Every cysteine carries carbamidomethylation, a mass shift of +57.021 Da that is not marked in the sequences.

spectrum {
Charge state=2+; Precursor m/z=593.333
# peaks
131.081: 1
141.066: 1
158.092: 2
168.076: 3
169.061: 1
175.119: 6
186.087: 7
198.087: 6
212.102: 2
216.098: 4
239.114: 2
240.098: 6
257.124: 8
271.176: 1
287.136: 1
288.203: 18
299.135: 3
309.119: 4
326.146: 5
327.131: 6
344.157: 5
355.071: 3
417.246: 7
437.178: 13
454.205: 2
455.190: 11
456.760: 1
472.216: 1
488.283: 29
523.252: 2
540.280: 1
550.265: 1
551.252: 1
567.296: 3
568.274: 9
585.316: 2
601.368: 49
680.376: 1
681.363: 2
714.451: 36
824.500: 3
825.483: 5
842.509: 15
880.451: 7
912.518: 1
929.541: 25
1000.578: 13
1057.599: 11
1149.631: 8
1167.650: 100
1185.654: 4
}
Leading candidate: QGASQIIAEIR, 99%
Formula: C50H88N16O17 | Calculated monoisotopic mass: 1184.6513 Da | Cleavages seen: 10 of 10 | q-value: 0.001 | From protein: Dynamin-1-like protein (Dnm1l, Q8K1M6) | Organism: Mus musculus | Peptide ends: one end was not made by the enzyme | Order taken from the database: none
Matched peaks: 175.119 = y1, 288.203 = y2, 417.246 = y3, 488.283 = y4, 601.368 = y5, 714.451 = y6, 842.509 = y7, 929.541 = y8, 1000.578 = y9, 1057.599 = y10, 186.087 = b2, 257.124 = b3, 344.157 = b4, 472.216 = b5, 271.176 = y2-NH3, 824.500 = y7-H2O, 825.483 = y7-NH3, 912.518 = y8-NH3, 456.760 = y8-NH3²⁺, 168.076 = b2-H2O, 169.061 = b2-NH3, 239.114 = b3-H2O, 240.098 = b3-NH3, 326.146 = b4-H2O, 327.131 = b4-NH3, 454.205 = b5-H2O, 455.190 = b5-NH3, 568.274 = b6-NH3, 680.376 = b7-H2O, 681.363 = b7-NH3, 880.451 = b9-H2O, 158.092 = a2, 1185.654 = parent, 198.087 = int SQ-H2O, 216.098 = int SQ, 287.136 = int ASQ

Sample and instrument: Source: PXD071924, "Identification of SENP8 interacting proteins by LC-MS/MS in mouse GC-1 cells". Source species: Mus musculus. Anti-Flag immunoprecipitation from transfected GC-1 cell lysates, SDS-PAGE, in-gel reduction, alkylation and tryptic digestion, C18 StageTip cleanup; nanoLC (Easy-nLC 1200) on Orbitrap Fusion Lumos, data-dependent HCD, label-free quantification. Recorded for this sample: strain: GC-1 spermatogonial cell line; material: cell lysate; extract: anti-Flag immunoprecipitation, in-gel digest. Protease used: trypsin. Measurements were performed with Orbitrap Fusion Lumos as the instrument. The software merged each recognised isotope cluster into one peak at charge 1.